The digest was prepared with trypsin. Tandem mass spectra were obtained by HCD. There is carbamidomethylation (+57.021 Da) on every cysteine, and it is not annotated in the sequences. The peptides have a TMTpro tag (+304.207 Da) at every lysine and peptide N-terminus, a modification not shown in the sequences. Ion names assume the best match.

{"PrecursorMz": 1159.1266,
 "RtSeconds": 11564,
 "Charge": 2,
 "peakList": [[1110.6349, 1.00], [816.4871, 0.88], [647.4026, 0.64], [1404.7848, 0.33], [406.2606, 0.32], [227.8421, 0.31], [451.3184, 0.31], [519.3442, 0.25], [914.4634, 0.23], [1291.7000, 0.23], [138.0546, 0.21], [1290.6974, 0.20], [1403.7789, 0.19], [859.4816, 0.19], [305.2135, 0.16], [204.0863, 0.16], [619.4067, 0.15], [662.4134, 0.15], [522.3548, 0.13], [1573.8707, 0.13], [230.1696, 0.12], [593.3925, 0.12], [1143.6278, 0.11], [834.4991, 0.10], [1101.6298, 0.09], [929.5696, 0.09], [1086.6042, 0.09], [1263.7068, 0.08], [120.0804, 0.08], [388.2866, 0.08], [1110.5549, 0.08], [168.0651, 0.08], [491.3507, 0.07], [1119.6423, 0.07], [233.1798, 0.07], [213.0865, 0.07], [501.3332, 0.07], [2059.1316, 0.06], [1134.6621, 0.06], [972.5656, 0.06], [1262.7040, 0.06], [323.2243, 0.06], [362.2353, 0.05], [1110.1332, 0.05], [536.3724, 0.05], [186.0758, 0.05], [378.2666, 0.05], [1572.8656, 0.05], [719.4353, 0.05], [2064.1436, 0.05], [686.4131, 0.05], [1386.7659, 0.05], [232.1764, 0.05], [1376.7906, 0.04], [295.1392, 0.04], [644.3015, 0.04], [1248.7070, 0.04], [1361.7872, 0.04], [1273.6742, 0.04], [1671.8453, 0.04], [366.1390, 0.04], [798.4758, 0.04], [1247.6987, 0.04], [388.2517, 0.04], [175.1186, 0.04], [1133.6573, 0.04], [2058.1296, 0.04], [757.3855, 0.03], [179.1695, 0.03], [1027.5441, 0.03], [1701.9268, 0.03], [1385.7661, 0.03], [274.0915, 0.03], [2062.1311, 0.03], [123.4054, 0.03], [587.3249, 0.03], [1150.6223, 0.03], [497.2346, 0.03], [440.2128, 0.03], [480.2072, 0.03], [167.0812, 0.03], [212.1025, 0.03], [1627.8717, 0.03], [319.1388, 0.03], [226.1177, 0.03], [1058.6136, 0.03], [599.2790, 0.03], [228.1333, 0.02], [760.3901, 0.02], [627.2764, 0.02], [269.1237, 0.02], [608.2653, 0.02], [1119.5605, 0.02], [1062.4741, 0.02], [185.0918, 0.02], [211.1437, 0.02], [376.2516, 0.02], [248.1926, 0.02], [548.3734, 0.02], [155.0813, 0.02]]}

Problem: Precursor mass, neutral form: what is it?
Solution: Evaluating 2 × (m/z − 1.00728) gives 2316.239 Da.

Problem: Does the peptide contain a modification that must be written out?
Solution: Yes, this peptide has phosphorylation on S13.

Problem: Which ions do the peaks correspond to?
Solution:
  451.32 y1
  522.35 y2
  593.39 y3
  760.39 y4
  914.46 y6
  1027.54 y7
  406.26 b1
  519.34 b2
  647.40 b3
  859.48 b5
  972.57 b6
  1086.60 b7
  1143.63 b8
  1290.70 b9
  1403.78 b10
  662.41 y4-H3PO4
  719.44 y5-H3PO4
  816.49 y6-H3PO4
  929.57 y7-H3PO4
  1133.66 y9-H3PO4
  1247.70 y10-H3PO4
  1572.87 y13-H3PO4
  501.33 b2-H2O
  1273.67 b9-NH3
  1385.77 b10-H2O
  1386.77 b10-NH3
  378.27 a1
  491.35 a2
  619.41 a3
  1058.61 a7
  1262.70 a9
  1110.13 parent-H3PO4(2+)
  155.08 int. PG
  185.09 int. PD-CO
  211.14 int. IP
  213.09 int. PD
  226.12 int. QP
  228.13 int. LN
  319.14 int. NGF
  440.21 int. PDLN
  497.23 int. PDLNG
  644.30 int. PDLNGF
  120.08 F immonium
  305.21 cleaved tag
  1248.71 y10-H3PO4 M+1
  1263.71 a9 M+1
  1291.70 b9 M+1
  1404.78 b10 M+1

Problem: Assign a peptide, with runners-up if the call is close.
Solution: {"TIQPDLNGFIPGS(+79.97)AAK": "confident"}

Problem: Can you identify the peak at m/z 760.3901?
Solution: m/z 760.3901 is due to y4, that is, the last 4 residues (SAAK), charge 1+.